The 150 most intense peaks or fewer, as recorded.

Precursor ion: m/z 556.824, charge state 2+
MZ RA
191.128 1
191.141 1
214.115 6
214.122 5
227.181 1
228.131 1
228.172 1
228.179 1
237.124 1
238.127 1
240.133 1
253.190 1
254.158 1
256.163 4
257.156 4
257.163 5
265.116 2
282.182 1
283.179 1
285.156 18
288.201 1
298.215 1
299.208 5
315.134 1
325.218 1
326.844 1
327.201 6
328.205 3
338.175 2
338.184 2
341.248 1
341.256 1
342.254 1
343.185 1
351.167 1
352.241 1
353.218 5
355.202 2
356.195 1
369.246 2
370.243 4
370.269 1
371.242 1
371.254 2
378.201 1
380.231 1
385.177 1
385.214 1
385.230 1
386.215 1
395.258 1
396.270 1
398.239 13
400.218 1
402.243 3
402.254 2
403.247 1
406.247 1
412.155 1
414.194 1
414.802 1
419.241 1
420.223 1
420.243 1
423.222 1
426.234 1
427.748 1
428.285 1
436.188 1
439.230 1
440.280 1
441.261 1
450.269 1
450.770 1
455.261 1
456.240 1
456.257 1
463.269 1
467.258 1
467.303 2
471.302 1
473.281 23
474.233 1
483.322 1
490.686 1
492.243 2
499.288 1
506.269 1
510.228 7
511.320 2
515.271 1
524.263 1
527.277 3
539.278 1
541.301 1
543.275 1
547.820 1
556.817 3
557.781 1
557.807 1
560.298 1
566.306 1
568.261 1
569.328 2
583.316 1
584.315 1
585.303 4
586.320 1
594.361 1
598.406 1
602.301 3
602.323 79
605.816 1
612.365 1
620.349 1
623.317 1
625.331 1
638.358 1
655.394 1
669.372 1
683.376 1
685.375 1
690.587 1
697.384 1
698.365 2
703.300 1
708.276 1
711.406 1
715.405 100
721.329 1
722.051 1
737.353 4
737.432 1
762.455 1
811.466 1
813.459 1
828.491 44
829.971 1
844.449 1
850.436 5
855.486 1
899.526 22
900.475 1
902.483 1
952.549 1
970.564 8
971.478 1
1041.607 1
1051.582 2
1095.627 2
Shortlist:
* AAAALIEANIR (secure)
Modifications: none
Elemental formula: C48H85N15O15
Calculated mass: 1111.6350 Da
Share of listed intensity explained: 71%
Bonds covered: 9 of 10
Taxon: Akkermansia muciniphila
Observed mass: 1111.633 Da
Labelled peaks: b3 214.122 | int(NI) 228.131 | int(AAL) 256.163 | b4 285.156 | y2 288.201 | int(AAAL) 327.201 | int(AALI) 369.246 | a5 370.243 | b5-H2O 380.231 | y3-NH3 385.214 | b5 398.239 | y3 402.243 | y3 M+1 403.247 | y8-H2O++ 441.261 | y8++ 450.269 | y4-NH3 456.257 | y4 473.281 | b6 511.320 | p-H2O++ 547.820 | y5-NH3 585.303 | y5 602.323 | b8 711.406 | y6 715.405 | y7-NH3 811.466 | y7 828.491 | y8 899.526 | y9-H2O 952.549 | y9 970.564 | y10 1041.607
Apparently also in the isolation window: TYLNIGDYR (2+), giving b2 265.116 | b3 378.201 | b4 492.243 | y4 510.228 | y5 623.317 | y6 737.353 | y7 850.436

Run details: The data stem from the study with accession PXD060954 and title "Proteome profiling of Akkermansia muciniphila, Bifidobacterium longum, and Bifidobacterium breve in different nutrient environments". The sample is from Akkermansia muciniphila ATCC BAA-835. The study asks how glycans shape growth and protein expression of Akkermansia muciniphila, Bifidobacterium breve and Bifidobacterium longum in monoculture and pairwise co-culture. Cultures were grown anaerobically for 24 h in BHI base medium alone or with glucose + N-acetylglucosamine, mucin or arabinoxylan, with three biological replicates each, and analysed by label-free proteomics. Experimental condition: strain: ATCC BAA-835; treatment: monoculture; medium: BHI base medium; material: cell pellet; time: 24 h. Enzyme: trypsin. Acquisition instrument: timsTOF Pro.